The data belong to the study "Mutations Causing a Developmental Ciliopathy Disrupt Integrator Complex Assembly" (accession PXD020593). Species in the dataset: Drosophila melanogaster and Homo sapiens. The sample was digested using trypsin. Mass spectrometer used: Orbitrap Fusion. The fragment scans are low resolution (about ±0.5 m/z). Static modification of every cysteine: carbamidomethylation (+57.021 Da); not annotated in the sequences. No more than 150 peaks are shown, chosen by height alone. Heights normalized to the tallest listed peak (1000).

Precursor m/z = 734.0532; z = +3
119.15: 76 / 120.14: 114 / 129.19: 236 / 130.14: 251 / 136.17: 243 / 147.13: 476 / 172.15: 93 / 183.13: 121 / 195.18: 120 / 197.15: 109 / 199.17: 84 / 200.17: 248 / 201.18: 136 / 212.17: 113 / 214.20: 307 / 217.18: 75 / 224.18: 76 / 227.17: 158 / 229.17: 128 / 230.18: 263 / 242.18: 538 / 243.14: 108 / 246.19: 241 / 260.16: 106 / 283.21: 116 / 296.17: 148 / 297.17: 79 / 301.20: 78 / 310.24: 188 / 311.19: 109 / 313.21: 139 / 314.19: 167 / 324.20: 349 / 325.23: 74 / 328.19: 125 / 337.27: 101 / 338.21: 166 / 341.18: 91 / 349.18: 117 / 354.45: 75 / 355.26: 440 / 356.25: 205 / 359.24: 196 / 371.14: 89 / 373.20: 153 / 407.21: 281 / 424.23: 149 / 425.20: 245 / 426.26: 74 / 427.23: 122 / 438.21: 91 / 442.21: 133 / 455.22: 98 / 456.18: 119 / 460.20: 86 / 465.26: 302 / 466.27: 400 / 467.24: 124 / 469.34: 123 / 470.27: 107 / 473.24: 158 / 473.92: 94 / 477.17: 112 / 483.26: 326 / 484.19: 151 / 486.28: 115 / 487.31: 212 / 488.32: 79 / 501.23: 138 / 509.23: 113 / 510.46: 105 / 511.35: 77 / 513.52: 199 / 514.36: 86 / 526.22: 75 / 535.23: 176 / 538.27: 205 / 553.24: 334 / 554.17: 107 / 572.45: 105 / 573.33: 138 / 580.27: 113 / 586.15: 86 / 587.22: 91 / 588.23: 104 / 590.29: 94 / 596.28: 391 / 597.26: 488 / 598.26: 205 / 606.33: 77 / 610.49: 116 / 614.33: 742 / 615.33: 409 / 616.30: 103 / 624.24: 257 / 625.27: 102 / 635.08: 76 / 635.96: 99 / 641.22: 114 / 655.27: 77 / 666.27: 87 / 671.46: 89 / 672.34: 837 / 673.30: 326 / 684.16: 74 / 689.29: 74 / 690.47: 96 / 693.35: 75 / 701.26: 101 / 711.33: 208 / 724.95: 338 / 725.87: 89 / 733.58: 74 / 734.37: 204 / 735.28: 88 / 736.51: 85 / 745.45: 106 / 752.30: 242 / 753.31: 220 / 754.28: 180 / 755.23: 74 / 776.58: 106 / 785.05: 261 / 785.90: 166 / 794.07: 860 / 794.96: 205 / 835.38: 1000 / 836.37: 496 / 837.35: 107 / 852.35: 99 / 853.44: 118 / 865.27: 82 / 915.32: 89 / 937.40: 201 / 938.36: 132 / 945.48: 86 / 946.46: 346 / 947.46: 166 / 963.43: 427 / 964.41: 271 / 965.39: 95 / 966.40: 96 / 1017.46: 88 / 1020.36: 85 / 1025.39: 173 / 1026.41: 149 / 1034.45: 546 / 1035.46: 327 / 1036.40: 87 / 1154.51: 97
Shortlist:
  QLLQMPPETQAQYGQQLVK | 99%
Modified residues: none; Chemical formula: C97H158N26O30S; Mass error: +0.9 ppm; Intensity explained: 42%; Bond coverage: 14 of 18; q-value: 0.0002; Protein match: Integrator complex subunit 2 (IntS2, Q9VX31); Measured neutral mass: 2199.138 Da; Stretches of unproven order: Q1-L2, P7-E8, T9-Q10, G14-Q15
Ions assigned: y1 (147.13); y2 (246.19); y3 (359.24); y4 (487.31); y6 (672.34); y7 (835.38); y8 (963.43); y9 (1034.45); y13^2 (745.45); y14^2 (794.07); b2 (242.18); b3 (355.26); b4 (483.26); b5 (614.33); b6 (711.33); b8 (937.40); y6-NH3 (655.27); b2-H2O (224.18); b4-H2O (465.26); b4-NH3 (466.27); b5-H2O (596.28); b6-H2O (693.35); a2 (214.20); y5-H2O or b5-NH3 (597.26); imm. Y (136.17); b4-NH3+i (467.24); y4+i (488.32); y6+i (673.30); y7+i (836.37); b8+i (938.36); y8+i (964.41); y9+i (1035.46)